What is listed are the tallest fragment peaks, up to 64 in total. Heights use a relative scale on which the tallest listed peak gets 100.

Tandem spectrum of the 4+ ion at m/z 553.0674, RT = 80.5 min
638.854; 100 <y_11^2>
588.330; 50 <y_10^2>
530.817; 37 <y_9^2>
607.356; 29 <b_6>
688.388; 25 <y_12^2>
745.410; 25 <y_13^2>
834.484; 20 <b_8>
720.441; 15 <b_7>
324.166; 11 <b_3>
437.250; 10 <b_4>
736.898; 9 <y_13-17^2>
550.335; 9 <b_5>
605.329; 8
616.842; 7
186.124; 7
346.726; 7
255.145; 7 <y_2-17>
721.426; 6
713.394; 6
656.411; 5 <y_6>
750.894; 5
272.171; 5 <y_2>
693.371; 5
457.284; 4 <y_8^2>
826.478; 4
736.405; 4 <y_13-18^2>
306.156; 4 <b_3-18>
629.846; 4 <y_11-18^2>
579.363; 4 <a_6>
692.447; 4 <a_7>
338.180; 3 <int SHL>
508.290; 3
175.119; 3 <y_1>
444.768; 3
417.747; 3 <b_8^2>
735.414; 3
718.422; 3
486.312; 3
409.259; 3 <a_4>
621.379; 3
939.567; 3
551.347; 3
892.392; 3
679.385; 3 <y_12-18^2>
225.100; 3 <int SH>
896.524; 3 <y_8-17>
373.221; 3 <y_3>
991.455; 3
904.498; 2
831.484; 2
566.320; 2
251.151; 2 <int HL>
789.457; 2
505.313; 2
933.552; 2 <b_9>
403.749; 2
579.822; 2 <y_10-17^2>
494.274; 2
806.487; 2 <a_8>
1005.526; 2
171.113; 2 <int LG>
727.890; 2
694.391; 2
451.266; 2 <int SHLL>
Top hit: VSHLLGINVTDFTRGILTPR
Match confidence: confident
PTMs: none | Chemical formula: C99H165N29O28 | Bonds covered: 14 of 19 | Protein match: Myosin-9 (Myh9, Q8VDD5) | Protein positions: 374-393 | Protein's organism: Mus musculus | Observed mass: 2208.240 Da | Order taken from the database: V1-H3, T13-R14, G15-L17

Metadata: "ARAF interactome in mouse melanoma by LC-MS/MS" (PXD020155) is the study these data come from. The analysed material came from Mus musculus. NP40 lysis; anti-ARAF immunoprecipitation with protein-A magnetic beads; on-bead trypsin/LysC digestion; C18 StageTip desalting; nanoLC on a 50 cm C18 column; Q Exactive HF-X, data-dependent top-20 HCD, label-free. Recorded for this sample: strain: NRAS-mutated mouse melanoma cells; material: cultured melanoma cells; medium: HAM F-12 with 10% fetal bovine serum; extract: anti-ARAF immunoprecipitation, on-bead tryptic digest. Digestion protease: trypsin. MS instrument: Q Exactive HF-X | fragmentation: HCD.